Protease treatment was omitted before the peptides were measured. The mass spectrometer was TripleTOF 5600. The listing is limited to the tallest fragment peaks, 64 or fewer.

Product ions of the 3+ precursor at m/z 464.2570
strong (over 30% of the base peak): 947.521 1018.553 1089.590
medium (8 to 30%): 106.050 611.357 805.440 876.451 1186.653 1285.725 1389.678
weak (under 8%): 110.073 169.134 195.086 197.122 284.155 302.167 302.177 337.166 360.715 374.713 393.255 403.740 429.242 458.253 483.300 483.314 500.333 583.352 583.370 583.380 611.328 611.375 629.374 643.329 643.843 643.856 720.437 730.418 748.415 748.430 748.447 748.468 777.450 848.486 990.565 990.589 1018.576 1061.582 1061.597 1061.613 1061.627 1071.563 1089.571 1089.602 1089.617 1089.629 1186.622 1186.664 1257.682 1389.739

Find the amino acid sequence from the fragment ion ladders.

Converting the precursor at m/z 464.2570 (3+) to neutral mass gives 1389.749 Da.

In the y series, reading runs from the C-terminus and begins at water plus a proton (19.018):
y1 106.050: +87.032 = S
y3 302.167: +196.117 = a gap consistent with P + V
y(n) 643.329: +341.162 = unidentified residues
Spacing between the final y ion and MH+: 747.43 = unidentified residues

b fragments, read from the N-terminus, starting with one proton (1.007):
b(n) 483.300: +482.293 = unidentified residues
b(n) 611.357: +128.057 = Q
b(n) 748.415: +137.058 = H
b(n) 805.440: +57.025 = G
b(n) 947.521: +142.081 = a gap consistent with A + A
b(n) 1018.553: +71.032 = A
b(n) 1089.590: +71.037 = A
b(n) 1186.653: +97.063 = P
b(n) 1285.725: +99.072 = V
MH+ less water exceeds the last b ion by 87.02, corresponding to S

What the steps support is [482.293 Da]QHG[142.081 Da]AAPVS; they leave the rest open.

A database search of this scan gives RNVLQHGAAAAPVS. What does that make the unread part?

- RNVL: calculated 482.297, observed 482.293
- AA: calculated 142.074, observed 142.081
The peptide's calculated mass is 1389.748 Da.

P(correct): 99%
Peaks accounted for:
106.050 y1
302.167 y3
643.329 y8
483.300 b4
611.357 b5
748.415 b6
374.713 b6++
805.440 b7
876.451 b8
947.521 b9
1018.553 b10
1089.590 b11
1186.653 b12
1285.725 b13
284.155 y3-H2O
730.418 b6-H2O
1071.563 b11-H2O
583.370 a5
777.450 a7
848.486 a8
990.565 a10
1061.597 a11
458.253 p-H2O+++
195.086 HG internal
337.166 HGAA internal
110.073 imm H